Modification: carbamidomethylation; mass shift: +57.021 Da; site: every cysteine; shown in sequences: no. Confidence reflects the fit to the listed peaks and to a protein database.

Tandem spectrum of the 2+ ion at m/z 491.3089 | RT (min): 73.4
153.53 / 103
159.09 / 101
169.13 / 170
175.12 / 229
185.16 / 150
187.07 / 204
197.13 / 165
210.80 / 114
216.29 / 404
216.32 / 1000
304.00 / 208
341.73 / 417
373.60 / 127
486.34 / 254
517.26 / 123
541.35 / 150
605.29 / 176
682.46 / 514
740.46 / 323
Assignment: EGLPVVVIR
Match confidence: 98%
Modifications: none
Theoretical neutral mass: 980.6019 Da
Precursor error: +1.4 ppm
Bonds covered: 4 of 8
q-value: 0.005
Protein: Cytoplasmic tRNA 2-thiolation protein 2 (CTU2, Q3SZG9)
Residues: 33-41
Measured neutral mass: 980.603 Da
Order not shown by the fragments: E1-G2, P4-V5, V6-I8
Labelled peaks: y1 = 175.12 | b2 = 187.07 | y6²⁺ = 341.73 | y4 = 486.34 | y6 = 682.46

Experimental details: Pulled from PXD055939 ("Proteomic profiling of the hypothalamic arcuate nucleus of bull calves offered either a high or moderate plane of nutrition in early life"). Sample from Bos taurus. Recorded for this sample: material: hypothalamic arcuate nucleus. The enzyme used for digestion was trypsin. Instrument: Q Exactive HF; fragmentation: HCD.